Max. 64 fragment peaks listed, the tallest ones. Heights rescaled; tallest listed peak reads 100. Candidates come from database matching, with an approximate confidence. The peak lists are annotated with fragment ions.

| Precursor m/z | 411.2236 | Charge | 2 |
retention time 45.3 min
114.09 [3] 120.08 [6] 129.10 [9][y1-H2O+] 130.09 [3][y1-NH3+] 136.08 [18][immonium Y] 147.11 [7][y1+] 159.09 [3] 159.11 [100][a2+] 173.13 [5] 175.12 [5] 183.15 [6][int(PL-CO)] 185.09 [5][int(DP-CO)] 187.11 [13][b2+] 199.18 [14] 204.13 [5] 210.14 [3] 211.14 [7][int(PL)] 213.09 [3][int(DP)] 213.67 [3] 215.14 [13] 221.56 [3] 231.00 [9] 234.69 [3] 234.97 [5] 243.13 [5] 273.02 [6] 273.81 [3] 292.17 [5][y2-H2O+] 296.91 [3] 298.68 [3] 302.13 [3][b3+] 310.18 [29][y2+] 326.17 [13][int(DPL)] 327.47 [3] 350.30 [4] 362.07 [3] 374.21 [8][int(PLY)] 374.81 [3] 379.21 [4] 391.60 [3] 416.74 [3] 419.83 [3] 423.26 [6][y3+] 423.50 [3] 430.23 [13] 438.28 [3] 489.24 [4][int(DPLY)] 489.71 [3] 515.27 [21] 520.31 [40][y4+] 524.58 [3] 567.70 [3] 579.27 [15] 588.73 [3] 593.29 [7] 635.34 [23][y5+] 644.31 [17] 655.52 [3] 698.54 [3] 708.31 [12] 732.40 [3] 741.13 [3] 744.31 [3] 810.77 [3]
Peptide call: SVDPLYK - 0.99
Modifications: none
Molecular formula: C38H60N8O12
Calculated mass: 820.4331 Da
Explained intensity: 55%
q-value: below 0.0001
Protein: Glutamate--cysteine ligase (CHLRE_02g077100v5, A8IA77)
Stretches of unproven order: S1-V2

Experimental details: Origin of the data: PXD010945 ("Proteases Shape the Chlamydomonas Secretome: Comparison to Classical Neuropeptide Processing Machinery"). In terms of species, the sample is from Chlamydomonas reinhardtii. Soluble mating secretome separated by SDS-PAGE, gel slices in-gel digested with trypsin; nanoUPLC C18 reversed-phase, 3-35% acetonitrile gradient, Orbitrap Fusion DDA; Mascot search. Sample conditions: material: soluble secretome of mating gametes; extract: SDS-PAGE gel slice, tryptic digest. Protein cleavage by trypsin. The instrument in this experiment was Orbitrap Fusion.